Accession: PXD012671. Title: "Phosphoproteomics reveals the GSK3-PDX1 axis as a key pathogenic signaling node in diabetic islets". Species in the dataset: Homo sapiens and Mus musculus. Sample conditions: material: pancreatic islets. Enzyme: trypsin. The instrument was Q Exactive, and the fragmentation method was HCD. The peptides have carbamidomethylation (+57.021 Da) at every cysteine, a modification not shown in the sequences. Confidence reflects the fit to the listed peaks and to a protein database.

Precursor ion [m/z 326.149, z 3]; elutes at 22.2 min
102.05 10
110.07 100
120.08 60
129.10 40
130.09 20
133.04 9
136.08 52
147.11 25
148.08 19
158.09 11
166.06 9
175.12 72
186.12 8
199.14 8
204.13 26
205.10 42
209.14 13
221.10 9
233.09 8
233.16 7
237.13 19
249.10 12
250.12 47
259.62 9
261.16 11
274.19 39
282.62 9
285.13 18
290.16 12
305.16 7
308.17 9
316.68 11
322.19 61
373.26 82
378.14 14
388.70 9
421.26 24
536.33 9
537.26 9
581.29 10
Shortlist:
1. EEHCVFR (highly likely, 95%)
PTMs: only the fixed ones
Intensity explained: 39%
Bond coverage: 4 of 6
Species: Homo sapiens
Observed mass: 975.425 Da
Interpreted peaks:
102.05  a1
110.07  immonium H
120.08  immonium F
133.04  immonium C(cam)
158.09  y1-NH3
175.12  y1
305.16  y2-NH3
322.19  y2
378.14  b3-H2O
421.26  y3
581.29  y4